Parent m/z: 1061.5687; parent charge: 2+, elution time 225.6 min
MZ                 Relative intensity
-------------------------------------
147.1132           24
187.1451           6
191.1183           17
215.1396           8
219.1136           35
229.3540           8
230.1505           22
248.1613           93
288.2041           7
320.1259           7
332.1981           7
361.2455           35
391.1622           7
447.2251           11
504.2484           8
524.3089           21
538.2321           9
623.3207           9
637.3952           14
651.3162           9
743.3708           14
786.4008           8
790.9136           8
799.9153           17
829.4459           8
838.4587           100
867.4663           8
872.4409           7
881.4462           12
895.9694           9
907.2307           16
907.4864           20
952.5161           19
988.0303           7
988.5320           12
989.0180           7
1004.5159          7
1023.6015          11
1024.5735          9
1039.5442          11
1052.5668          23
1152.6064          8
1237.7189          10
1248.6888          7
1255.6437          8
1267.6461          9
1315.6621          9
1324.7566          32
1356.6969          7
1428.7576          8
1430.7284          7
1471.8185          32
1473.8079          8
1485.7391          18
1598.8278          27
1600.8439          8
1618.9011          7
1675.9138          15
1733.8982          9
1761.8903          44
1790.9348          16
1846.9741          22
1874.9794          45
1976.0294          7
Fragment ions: y(1) +K at 147.1132, y(2) +T at 248.1613, y(3) +I at 361.2455, y(4) +Y at 524.3089, y(5) +L at 637.3952, y(10) at 1237.7189, y(11) +S at 1324.7566, y(12) +F at 1471.8185, y(13) +F at 1618.9011, y(14) +G at 1675.9138, y(14)++ at 838.4587, y(15) +D at 1790.9348, y(15)++ at 895.9694, y(16)++ +L at 952.5161, y(17)++ +A at 988.0303, b(2) +FA at 219.1136, b(3) +L at 332.1981, b(4) +D at 447.2251, b(5) +G at 504.2484, b(6) +F at 651.3162, b(11) at 1255.6437, b(12) +T at 1356.6969, b(13) +E at 1485.7391, b(13)++ at 743.3708, b(14) +L at 1598.8278, b(14)++ at 799.9153, b(15) +Y at 1761.8903, b(15)++ at 881.4462, b(16) +I at 1874.9794, b(17) +T at 1976.0294, y(2)-H2O at 230.1505, y(14)-H2O++ at 829.4459, b(14)-H2O++ at 790.9136, b(15)-H2O++ at 872.4409, a(2) at 191.1183, a(6) at 623.3207, a(15) at 1733.8982, a(16) at 1846.9741, prec-H2O++ at 1052.5668, internal-TI-CO at 187.1451, internal-TI at 215.1396, internal-DGF at 320.1259, y(17)++ isotope at 988.5320
First choice: FALDGFFSTIRTELYITK - 99%
Mods: none | Matched intensity: 82% | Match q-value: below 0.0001 | Protein: 11-beta-hydroxysteroid dehydrogenase 1 (Hsd11b1, P50172) | Species: Mus musculus | Neutral mass: 2121.123 Da | Residues whose order the peaks leave open: T9-R11

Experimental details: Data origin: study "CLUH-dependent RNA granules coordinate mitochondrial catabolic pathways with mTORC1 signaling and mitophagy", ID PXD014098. Source species: Mus musculus. Experimental condition: material: primary hepatocytes; genotype: liver-specific Cluh knockout. Enzyme: trypsin. Precursors were fragmented using HCD; instrument: Q Exactive.